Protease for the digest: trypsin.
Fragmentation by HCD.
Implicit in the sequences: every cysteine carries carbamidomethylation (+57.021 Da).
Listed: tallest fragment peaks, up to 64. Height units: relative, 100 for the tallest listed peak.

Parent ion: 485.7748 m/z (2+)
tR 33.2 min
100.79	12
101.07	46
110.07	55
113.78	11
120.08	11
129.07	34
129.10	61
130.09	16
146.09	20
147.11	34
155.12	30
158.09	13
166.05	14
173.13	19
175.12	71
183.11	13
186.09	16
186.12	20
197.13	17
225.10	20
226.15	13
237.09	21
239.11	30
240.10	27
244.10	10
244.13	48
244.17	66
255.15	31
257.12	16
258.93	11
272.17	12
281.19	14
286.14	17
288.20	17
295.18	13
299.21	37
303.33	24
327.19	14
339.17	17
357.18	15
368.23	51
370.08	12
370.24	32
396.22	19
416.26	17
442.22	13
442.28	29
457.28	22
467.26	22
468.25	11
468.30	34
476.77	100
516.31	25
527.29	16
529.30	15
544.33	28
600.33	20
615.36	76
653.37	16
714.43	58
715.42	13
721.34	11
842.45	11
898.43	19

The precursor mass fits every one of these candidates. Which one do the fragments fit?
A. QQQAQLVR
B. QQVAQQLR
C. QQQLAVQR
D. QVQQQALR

Option B.

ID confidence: almost certain
Fragment matches:
y1	175.12
y2	288.20
y3	416.26
y4	544.33
y5	615.36
y6	714.43
b2	257.12
y1-NH3	158.09
y4-NH3	527.29
b2-H2O	239.11
b2-NH3	240.10
b3-NH3	339.17
a1	101.07
parent-H2O++	476.77